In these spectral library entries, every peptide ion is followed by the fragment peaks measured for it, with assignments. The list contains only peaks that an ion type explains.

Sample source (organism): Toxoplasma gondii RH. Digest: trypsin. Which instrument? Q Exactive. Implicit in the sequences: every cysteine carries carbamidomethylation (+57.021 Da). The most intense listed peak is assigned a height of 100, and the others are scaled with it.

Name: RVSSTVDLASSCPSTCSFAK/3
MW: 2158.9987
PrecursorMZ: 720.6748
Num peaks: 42
157.098 3 int(PS-CO)
159.077 3 int(AS)
185.093 4 int(PS)
201.124 5 y2-NH3
215.104 4 int(VD)
218.151 6 y2
229.121 2 int(DL)
248.071 4 int(SC)
365.221 4 y3
373.196 7 b7++
395.141 2 int(CSF)
429.738 13 b8++
449.212 6 y8++
452.253 7 y4
456.254 2 b9-H2O++
465.261 3 b9++
513.282 4 b5-H2O
531.291 13 b5
602.364 2 a6
612.283 8 y5
630.356 11 b6
680.270 1 int(PSTCSF)
713.328 9 y6
728.362 2 b7-NH3
745.386 100 b7
800.359 11 y7
858.470 29 b8
879.407 4 y8-H2O
897.416 77 y8
901.509 8 a9
929.509 21 b9
988.547 3 a10
998.525 7 b10-H2O
1016.550 5 b10
1057.443 10 y9
1075.576 3 a11
1085.565 12 b11-H2O
1103.574 6 b11
1144.481 7 y10
1231.509 10 y11
1263.608 3 b12
1302.539 3 y12
P(correct): 0.99

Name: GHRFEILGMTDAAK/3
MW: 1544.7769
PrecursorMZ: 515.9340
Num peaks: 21
110.071 63 Imm-H
120.081 30 Imm-F
129.102 72 y1-H2O
130.086 38 y1-NH3
147.113 65 y1
195.088 31 b2
218.152 20 y2
289.188 35 y3
314.154 33 b5++
370.698 10 b6++
404.219 12 y4
498.251 67 b4
505.262 21 y5
589.310 39 y11-H2O++
599.304 21 a5
627.302 100 b5
636.306 10 y6
693.322 51 y7
700.343 29 b13++
712.395 11 a6
740.380 43 b6
P(correct): 0.99

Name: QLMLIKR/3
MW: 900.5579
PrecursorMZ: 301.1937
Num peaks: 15
84.044 18 Imm-Q-NH3
84.081 20 Imm-K-NH3
86.097 100 Imm-L/I
104.053 34 Imm-M
175.119 30 y1
217.138 18 int(LM-CO)
224.140 8 b2-H2O
245.132 3 int(LM)
265.195 7 y4++
286.188 6 y2-NH3
303.214 27 y2
330.716 6 y5++
355.180 11 b3-H2O
416.299 24 y3
529.383 13 y4
P(correct): 0.99